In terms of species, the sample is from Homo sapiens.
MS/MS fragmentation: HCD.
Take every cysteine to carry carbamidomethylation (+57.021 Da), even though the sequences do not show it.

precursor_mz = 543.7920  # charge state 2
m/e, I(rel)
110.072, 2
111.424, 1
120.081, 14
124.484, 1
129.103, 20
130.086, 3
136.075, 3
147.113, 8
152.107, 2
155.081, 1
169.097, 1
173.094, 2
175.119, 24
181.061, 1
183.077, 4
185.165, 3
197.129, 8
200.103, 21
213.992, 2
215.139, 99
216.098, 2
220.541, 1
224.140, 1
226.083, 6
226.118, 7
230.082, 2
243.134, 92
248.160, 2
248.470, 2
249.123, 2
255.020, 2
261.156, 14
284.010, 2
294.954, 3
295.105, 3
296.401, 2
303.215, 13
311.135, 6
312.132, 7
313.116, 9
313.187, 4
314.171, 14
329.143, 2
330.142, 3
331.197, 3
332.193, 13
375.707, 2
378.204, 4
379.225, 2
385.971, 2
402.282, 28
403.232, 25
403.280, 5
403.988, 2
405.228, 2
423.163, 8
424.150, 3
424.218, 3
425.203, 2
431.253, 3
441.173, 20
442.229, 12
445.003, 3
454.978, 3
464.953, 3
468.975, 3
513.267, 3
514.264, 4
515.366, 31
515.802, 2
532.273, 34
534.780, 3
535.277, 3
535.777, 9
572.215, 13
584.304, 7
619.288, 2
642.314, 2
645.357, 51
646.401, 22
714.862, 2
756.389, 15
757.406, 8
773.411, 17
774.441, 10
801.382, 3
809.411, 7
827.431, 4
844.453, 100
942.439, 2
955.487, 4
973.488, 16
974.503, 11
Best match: LEAQIEAANK
ID confidence: 99%
Cleavages seen: 9 of 9 | Protein match: Myosin-10 (MYH10, P35580) | Precursor neutral mass: 1085.569 Da | Stretches of unproven order: none
Assigned peaks: 129.103 [y1-H2O]; 130.086 [y1-NH3]; 147.113 [y1]; 200.103 [internal AQ]; 215.139 [a2]; 243.134 [b2]; 261.156 [y2]; 311.135 [internal EAQ-H2O]; 313.187 [internal AQI]; 314.171 [b3]; 329.143 [internal EAQ]; 332.193 [y3]; 378.204 [y7-H2O^2]; 403.232 [y4]; 424.218 [b4-H2O]; 425.203 [b4-NH3]; 442.229 [b4]; 514.264 [y5-H2O]; 532.273 [y5]; 535.277 [precursor-NH3^2]; 645.357 [y6]; 756.389 [y7-NH3]; 773.411 [y7]; 809.411 [b8-NH3]; 827.431 [y8-NH3]; 844.453 [y8]; 955.487 [y9-H2O]; 973.488 [y9]